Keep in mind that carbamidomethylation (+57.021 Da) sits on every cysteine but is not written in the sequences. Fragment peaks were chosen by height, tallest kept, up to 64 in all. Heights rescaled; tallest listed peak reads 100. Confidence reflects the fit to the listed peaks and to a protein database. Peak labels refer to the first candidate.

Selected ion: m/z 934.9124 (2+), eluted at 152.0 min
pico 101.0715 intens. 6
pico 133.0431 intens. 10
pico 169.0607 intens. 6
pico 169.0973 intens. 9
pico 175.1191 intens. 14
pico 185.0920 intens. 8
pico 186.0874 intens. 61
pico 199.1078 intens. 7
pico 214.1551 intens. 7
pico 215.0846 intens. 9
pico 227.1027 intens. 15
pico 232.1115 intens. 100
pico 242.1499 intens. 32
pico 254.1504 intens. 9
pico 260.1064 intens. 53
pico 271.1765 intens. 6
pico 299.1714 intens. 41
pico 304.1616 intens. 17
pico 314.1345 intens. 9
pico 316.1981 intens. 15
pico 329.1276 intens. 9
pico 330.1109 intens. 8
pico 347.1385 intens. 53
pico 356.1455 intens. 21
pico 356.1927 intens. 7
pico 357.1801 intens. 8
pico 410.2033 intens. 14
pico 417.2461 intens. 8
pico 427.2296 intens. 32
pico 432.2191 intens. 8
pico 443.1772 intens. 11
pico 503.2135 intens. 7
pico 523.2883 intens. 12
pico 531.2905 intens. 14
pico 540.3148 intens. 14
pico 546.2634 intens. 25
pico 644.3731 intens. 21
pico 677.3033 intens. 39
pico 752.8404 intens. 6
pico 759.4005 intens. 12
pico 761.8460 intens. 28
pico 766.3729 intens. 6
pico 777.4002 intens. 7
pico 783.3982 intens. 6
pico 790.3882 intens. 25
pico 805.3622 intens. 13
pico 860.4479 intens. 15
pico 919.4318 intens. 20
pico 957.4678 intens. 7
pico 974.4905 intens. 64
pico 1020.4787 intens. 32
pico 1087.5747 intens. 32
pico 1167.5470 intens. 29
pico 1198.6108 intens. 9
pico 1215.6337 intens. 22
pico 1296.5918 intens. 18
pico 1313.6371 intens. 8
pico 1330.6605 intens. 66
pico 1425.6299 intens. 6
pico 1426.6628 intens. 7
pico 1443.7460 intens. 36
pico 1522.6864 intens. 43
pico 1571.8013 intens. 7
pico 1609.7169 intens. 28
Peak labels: 304.1616: y(2) | 432.2191: y(3) | 546.2634: y(4) | 677.3033: y(5) | 790.3882: y(6) | 919.4318: y(7) | 1020.4787: y(8) | 1167.5470: y(9) | 1296.5918: y(10) | 1425.6299: y(11) | 1522.6864: y(12) | 761.8460: y(12)^2 | 1609.7169: y(13) | 805.3622: y(13)^2 | 260.1064: b(2) | 347.1385: b(3) | 752.8404: y(12)-H2O^2 | 329.1276: b(3)-H2O | 133.0431: a(1) | 232.1115: a(2) | 185.0920: int(SP) | 199.1078: int(PE-CO) | 227.1027: int(PE) | 314.1345: int(SPE) | 356.1455: int(PEE) | 443.1772: int(SPEE) | 503.2135: int(PEEF) | 101.0715: Imm-Q
First choice: CVSPEEFTEIMNQRE (99%)
Modifications: only the fixed ones; Molecular formula: C77H121N21O29S2; Calculated monoisotopic mass: 1867.8080 Da; Error: +1.2 ppm; Backbone bonds with an ion: 12 of 14; Order not fixed by the main ion series: C1-V2, R14-E15

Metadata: Source species: Homo sapiens. Conditions of this sample: method: Q Exactive, LC-MS/MS. Peptide fragmentation: HCD.